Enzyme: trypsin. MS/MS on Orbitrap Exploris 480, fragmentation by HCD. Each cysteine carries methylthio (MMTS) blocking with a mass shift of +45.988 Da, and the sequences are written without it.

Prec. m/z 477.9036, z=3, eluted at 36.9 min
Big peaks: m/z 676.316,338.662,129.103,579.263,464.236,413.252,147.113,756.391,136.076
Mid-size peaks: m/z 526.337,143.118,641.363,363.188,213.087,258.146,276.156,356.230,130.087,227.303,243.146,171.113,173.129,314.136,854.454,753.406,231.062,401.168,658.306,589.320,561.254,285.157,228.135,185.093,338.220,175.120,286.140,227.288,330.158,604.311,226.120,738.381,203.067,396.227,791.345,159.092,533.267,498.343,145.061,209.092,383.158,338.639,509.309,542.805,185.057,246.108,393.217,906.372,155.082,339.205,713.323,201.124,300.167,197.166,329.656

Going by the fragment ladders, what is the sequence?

For precursor m/z 477.9036 and charge 3+: neutral mass 1430.689 Da.

y ions: C-terminus first, starting mass water plus a proton (19.018):
y1 147.113: +128.095 = K
y2 276.156: +129.043 = E
y3 363.188: +87.032 = S
y4 464.236: +101.048 = T
y5 579.263: +115.027 = D
y6 676.316: +97.053 = P
y7 791.345: +115.029 = D
y8 906.372: +115.027 = D
Gap from the last y ion to MH+: 525.32 = residues not identified by this step

b series from the N-terminal end, starting value H+ (1.007):
b2 243.146: +242.139 = a gap, perhaps E + L/I, or K + N
b3 356.230: +113.084 = L/I
b4 413.252: +57.022 = G
b5 526.337: +113.085 = L/I
b6 641.363: +115.026 = D
b7 756.391: +115.028 = D

Sequence with mass gaps: {242.139}LGLDDPDTSEK. L is written for L/I.

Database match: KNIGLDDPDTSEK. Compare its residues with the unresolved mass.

- KN: calculated 242.138, observed 242.139
Whole peptide: calculated 1430.689 Da, measured 1430.689.

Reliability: 0.99
Peak annotations: 147.113: y(1) +K | 276.156: y(2) +E | 363.188: y(3) +S | 464.236: y(4) +T | 579.263: y(5) +D | 676.316: y(6) +P | 338.662: y(6)++ | 791.345: y(7) +D | 906.372: y(8) +D | 243.146: b(2) +KN | 356.230: b(3) +I | 413.252: b(4) +G | 526.337: b(5) +L | 641.363: b(6) +D | 756.391: b(7) +D | 129.103: y(1)-H2O | 130.087: y(1)-NH3 | 258.146: y(2)-H2O | 561.254: y(5)-H2O | 658.306: y(6)-H2O | 329.656: y(6)-H2O++ | 226.120: b(2)-NH3 | 338.220: b(3)-H2O | 339.205: b(3)-NH3 | 396.227: b(4)-NH3 | 509.309: b(5)-NH3 | 738.381: b(7)-H2O | 498.343: a(5) | 143.118: int. IG-CO | 171.113: int. IG | 185.093: int. DP-CO | 203.067: int. DD-CO | 213.087: int. DP | 228.135: int. NI | 231.062: int. DD | 285.157: int. NIG | 286.140: int. GLD | 314.136: int. PDT | 401.168: int. GLDD